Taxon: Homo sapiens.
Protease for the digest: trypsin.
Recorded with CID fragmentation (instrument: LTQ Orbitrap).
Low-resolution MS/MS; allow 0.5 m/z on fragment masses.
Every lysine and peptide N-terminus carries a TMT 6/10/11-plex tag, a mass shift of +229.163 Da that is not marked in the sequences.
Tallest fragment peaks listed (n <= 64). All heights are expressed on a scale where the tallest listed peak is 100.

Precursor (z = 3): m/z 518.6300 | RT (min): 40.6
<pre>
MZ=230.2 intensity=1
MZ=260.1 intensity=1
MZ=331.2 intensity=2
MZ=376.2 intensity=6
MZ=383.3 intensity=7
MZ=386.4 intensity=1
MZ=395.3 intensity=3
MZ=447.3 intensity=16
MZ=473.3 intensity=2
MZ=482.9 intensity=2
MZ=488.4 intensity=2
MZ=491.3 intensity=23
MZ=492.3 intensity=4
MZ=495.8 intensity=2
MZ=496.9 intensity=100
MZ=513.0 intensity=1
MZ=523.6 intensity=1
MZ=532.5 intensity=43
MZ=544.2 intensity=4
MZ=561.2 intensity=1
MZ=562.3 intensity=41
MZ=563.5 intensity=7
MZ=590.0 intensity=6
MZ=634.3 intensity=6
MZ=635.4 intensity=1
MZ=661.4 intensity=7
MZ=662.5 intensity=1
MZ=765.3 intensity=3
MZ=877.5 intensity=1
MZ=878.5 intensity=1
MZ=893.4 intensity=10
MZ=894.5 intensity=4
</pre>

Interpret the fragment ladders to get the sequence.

Neutral mass 1552.868 Da (precursor m/z 518.6300, 3+).

y ladder as read from the C-terminus, with water plus a proton (19.018) as the base:
y1 376.2: +357.2 = K(+229.16)
y2 491.3: +115.1 = D
y3 562.3: +71.0 = A
y4 661.4: +99.1 = V
From the final y ion to the whole peptide (MH+): 892.5 = residues not identified by this step

b ions, from the N-terminus, starting at a proton (1.007):
b 634.3: +633.3 = residues not identified by this step
b 765.3: +131.0 = M
b 893.4: +128.1 = Q

Combined: <gap 633.3>MQVADK. These steps give only the mass of each gap.

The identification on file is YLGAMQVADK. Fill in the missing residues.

- (+229.16)-YLGA: calculated 633.369, observed 633.3
Peptide mass: 1552.869 Da (calculated).

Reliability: 0.99
What each peak is: y4++ = 331.2; y1 = 376.2; b5++ = 383.3; y5++ = 395.3; b6++ = 447.3; y2 = 491.3; y2 iso1 = 492.3; b7++ = 496.9; b8++ = 532.5; y3-H2O = 544.2; y3 = 562.3; y3 iso1 = 563.5; b9++ = 590.0; b4 = 634.3; b4 iso1 = 635.4; y4 = 661.4; y4 iso1 = 662.5; b5 = 765.3; b6 = 893.4; b6 iso1 = 894.5